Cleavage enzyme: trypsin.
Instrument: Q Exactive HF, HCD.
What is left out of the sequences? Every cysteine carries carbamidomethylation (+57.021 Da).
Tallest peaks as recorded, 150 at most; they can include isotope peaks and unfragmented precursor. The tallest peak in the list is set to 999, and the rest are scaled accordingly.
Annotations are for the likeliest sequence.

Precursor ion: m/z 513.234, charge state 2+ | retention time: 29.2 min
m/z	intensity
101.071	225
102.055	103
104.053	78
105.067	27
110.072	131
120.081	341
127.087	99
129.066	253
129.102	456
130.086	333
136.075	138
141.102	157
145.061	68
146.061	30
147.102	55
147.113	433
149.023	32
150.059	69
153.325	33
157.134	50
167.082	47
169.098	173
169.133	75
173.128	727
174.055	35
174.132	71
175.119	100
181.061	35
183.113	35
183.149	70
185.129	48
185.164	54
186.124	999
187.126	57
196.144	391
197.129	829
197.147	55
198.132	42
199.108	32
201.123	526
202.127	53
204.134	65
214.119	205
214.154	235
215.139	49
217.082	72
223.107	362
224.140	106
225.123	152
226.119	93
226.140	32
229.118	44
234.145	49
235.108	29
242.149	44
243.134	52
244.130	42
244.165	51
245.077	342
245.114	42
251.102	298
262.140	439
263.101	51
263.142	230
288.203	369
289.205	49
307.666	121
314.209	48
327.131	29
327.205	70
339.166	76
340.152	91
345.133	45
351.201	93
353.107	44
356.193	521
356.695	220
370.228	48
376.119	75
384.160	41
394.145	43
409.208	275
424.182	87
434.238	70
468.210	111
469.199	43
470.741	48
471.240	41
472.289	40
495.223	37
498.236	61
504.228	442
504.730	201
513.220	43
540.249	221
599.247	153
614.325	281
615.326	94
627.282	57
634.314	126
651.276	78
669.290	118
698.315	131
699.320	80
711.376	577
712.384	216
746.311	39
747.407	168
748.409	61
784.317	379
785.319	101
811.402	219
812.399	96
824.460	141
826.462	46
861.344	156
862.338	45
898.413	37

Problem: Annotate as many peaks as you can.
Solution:
m/z 101.071: a1
m/z 102.055: Imm-E
m/z 104.053: Imm-M
m/z 120.081: Imm-F
m/z 129.102: y1-H2O
m/z 130.086: y1-NH3
m/z 147.113: y1
m/z 214.154: a2
m/z 224.140: b2-H2O
m/z 225.123: b2-NH3
m/z 242.149: b2
m/z 244.130: y2-H2O
m/z 245.114: y2-NH3
m/z 262.140: y2
m/z 339.166: b3-H2O
m/z 340.152: b3-NH3
m/z 376.119: int DEM
m/z 394.145: int MFD
m/z 409.208: y3
m/z 468.210: b4-H2O
m/z 504.228: p-H2O²⁺
m/z 504.730: p-H2O²⁺ M+1
m/z 540.249: y4
m/z 599.247: b5-H2O
m/z 651.276: y5-H2O
m/z 669.290: y5
m/z 746.311: b6-H2O
m/z 784.317: y6
m/z 785.319: y6 M+1
m/z 861.344: b7-H2O

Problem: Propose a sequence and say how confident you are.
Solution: QIDEMFDK
Match probability: 99%

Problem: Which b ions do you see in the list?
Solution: b2.